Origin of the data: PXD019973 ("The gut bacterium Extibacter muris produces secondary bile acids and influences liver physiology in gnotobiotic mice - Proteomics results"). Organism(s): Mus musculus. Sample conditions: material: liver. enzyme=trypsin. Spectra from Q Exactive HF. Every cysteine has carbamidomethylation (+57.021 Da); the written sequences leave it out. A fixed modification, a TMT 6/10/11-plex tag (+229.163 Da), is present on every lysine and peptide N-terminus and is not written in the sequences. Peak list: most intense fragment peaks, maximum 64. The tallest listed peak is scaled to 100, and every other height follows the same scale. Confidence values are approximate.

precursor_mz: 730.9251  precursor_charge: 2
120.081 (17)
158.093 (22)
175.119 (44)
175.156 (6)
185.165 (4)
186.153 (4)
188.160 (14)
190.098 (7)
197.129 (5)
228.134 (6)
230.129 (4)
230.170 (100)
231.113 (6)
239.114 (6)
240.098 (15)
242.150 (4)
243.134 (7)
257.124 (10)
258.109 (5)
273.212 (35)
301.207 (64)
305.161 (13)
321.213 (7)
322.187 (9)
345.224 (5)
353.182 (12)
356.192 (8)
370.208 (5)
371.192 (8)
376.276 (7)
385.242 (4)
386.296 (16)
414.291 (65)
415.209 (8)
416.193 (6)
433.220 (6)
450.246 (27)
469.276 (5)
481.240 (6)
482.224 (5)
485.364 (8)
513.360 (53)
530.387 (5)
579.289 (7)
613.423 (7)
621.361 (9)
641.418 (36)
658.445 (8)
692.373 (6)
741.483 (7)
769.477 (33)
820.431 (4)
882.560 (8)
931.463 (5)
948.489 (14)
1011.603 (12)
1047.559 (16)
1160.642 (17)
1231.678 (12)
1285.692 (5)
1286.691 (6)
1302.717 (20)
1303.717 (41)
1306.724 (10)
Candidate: ALVQQLEQFR, 0.99
Molecular formula: C63[13C]4H110N17[15N]O18; Precursor error: +0.4 ppm; Share of listed intensity explained: 77%; Neutral mass: 1459.836 Da; Stretches of unproven order: none
Peaks accounted for: 120.081 = F immonium | 158.093 = y1-NH3 | 175.119 = y1 | 228.134 = int. VQ | 230.170 = tag ion | 240.098 = int. EQ-H2O | 242.150 = int. QL | 243.134 = int. LE | 257.124 = int. QQ | 258.109 = int. EQ | 273.212 = a1 | 301.207 = b1 | 305.161 = y2-NH3 | 322.187 = y2 | 353.182 = int. QLE-H2O | 356.192 = int. VQQ | 370.208 = int. QQL | 371.192 = int. QLE | 386.296 = a2 | 414.291 = b2 | 433.220 = y3-NH3 | 450.246 = y3 | 469.276 = int. LVQQ | 485.364 = a3 | 513.360 = b3 | 579.289 = y4 | 613.423 = a4 | 641.418 = b4 | 692.373 = y5 | 741.483 = a5 | 769.477 = b5 | 820.431 = y6 | 882.560 = b6 | 931.463 = y7-NH3 | 948.489 = y7 | 1011.603 = b7 | 1047.559 = y8 | 1160.642 = y9